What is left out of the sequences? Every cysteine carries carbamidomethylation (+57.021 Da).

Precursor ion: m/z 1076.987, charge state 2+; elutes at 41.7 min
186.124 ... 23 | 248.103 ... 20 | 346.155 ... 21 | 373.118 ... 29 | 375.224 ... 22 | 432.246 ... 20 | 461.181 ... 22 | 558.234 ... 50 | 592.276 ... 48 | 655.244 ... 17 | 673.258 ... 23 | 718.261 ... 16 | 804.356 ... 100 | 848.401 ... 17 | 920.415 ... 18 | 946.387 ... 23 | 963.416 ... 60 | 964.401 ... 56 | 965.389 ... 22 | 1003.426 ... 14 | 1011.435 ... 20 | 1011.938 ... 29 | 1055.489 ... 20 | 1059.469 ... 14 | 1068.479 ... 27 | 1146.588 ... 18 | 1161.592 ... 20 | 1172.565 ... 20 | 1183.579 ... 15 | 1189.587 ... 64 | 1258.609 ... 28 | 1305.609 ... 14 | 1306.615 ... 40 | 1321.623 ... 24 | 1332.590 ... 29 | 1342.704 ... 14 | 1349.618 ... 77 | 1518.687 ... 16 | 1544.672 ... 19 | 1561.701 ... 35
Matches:
  [Carbamyl]-GFVTERDDILCPDCGKDI, 65%
  something else, 35%
Neutral mass: 2151.959 Da
Interpreted peaks:
186.124 ... 23 GK internal | 248.103 ... 20 b2 | 346.155 ... 21 CGK internal | 373.118 ... 29 CPD internal | 375.224 ... 22 y3 | 432.246 ... 20 y4 | 461.181 ... 22 DCGK internal | 558.234 ... 50 PDCGK internal | 592.276 ... 48 y5 | 655.244 ... 17 ? | 673.258 ... 23 PDCGKD internal | 718.261 ... 16 ? | 804.356 ... 100 y7 | 848.401 ... 17 ? | 920.415 ... 18 ? | 946.387 ... 23 b8-NH3 | 963.416 ... 60 b8 | 964.401 ... 56 ? | 965.389 ... 22 ? | 1003.426 ... 14 ? | 1011.435 ... 20 b17++ | 1011.938 ... 29 b17++ 13C | 1055.489 ... 20 ? | 1059.469 ... 14 b9-NH3 | 1068.479 ... 27 prec-NH3++ | 1146.588 ... 18 ? | 1161.592 ... 20 a10 | 1172.565 ... 20 b10-NH3 | 1183.579 ... 15 ? | 1189.587 ... 64 b10 | 1258.609 ... 28 ? | 1305.609 ... 14 ? | 1306.615 ... 40 ? | 1321.623 ... 24 a11 | 1332.590 ... 29 b11-NH3 | 1342.704 ... 14 ? | 1349.618 ... 77 b11 | 1518.687 ... 16 ? | 1544.672 ... 19 b13-NH3 | 1561.701 ... 35 b13

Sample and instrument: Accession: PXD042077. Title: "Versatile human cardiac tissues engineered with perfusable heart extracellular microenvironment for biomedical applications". The sample under study is from Sus scrofa domesticus. Decellularized porcine heart extracellular matrix (HEM) hydrogel, used as a scaffold for engineered human cardiac tissues, was profiled by bottom-up proteomics. The design tests reproducibility across production batches from one donor (A#1–A#3) and across different donor hearts (A, B, C). Sample details: material: decellularized heart extracellular matrix hydrogel. For digestion, trypsin was used. Instrument = Q Exactive HF; fragmentation = HCD.